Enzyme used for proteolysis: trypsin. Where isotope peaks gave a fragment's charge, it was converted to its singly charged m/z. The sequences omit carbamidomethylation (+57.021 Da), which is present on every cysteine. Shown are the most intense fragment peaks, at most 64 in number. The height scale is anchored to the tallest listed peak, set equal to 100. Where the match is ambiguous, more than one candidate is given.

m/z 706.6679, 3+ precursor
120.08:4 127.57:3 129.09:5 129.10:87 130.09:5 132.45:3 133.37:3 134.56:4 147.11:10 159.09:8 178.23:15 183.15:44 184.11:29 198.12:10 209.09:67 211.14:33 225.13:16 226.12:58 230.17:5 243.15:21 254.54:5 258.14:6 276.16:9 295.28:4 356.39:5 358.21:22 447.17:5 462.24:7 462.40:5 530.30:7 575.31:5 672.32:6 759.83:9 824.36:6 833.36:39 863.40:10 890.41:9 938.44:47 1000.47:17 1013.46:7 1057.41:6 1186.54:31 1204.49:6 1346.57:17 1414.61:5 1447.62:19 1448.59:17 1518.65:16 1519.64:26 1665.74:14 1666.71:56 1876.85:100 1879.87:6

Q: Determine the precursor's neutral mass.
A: 2116.982 Da, the result of (m/z minus 1.00728) times 3.

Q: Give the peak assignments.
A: y1 +K 147.11 | y2 +E 276.16 | y3 +W 462.24 | y6 +CQL 863.40 | y7 +H 1000.47 | y9 +GE 1186.54 | y10 +C 1346.57 | y11 +T 1447.62 | y12 +A 1518.65 | y12++ 759.83 | y13 +F 1665.74 | y13++ 833.36 | y15++ +PI 938.44 | b2 +NK 243.15 | y1-H2O 129.10 | y1-NH3 130.09 | y2-H2O 258.14 | y13-H2O++ 824.36 | b2-H2O 225.13 | b2-NH3 226.12 | internal PIF 358.21 | internal PIFAT 530.30 | imm. F 120.08 | imm. W 159.09 | y12 13C 1519.64

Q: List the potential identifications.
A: NKPIFATCGEHCQLWEK - 99%

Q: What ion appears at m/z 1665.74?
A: The peak at m/z 1665.74 is y13: the last 13 residues (FATCGEHCQLWEK), charge 1+.